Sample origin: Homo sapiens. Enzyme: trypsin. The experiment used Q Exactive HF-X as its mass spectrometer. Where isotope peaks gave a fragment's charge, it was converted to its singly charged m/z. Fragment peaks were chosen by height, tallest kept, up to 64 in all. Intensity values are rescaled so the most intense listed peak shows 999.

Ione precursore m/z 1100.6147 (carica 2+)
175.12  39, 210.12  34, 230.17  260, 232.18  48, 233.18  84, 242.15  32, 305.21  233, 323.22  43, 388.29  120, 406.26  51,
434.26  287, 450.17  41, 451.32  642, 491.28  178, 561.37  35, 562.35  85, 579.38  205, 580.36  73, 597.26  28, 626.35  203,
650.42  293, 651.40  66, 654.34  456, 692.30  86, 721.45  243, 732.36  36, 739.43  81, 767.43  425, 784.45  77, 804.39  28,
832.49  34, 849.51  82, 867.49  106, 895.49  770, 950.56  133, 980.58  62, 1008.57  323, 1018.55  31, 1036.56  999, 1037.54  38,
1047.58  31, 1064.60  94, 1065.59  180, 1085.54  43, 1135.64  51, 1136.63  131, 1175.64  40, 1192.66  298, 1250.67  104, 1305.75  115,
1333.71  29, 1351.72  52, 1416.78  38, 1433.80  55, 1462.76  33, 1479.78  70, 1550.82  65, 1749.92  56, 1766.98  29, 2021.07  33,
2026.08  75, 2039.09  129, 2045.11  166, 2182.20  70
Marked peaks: 242.15 is int. LQ | 305.21 is cleaved tag | 406.26 is a1 | 434.26 is b1 | 451.32 is y1 | 491.28 is b2 | 561.37 is y2-H2O | 562.35 is y2-NH3 | 579.38 is y2 | 626.35 is a3 | 650.42 is y3 | 654.34 is b3 | 721.45 is y4 | 739.43 is a4 | 767.43 is b4 | 832.49 is y5-NH3 | 849.51 is y5 | 867.49 is a5 | 895.49 is b5 | 950.56 is y6 | 980.58 is a6 | 1008.57 is b6 | 1047.58 is b7-H2O | 1064.60 is y7 | 1065.59 is b7 | 1135.64 is y8 | 1136.63 is b8 | 1175.64 is y9-NH3 | 1192.66 is y9 | 1250.67 is b9 | 1305.75 is y10 | 1333.71 is b10-H2O | 1351.72 is b10 | 1416.78 is y11-NH3 | 1433.80 is y11 | 1462.76 is b11-NH3 | 1479.78 is b11 | 1550.82 is b12 | 1749.92 is b14 | 1766.98 is y14
Candidates, best first: {"(+304.21)-EGYLQIGANTQAAQK(+304.21)": 0.99}
Mods: a TMTpro tag on the N-terminus and a TMTpro tag on K15
Formula: C84[13C]14H160N22[15N]4O30
Bonds covered: 14 of 14
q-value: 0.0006
Observed mass: 2199.215 Da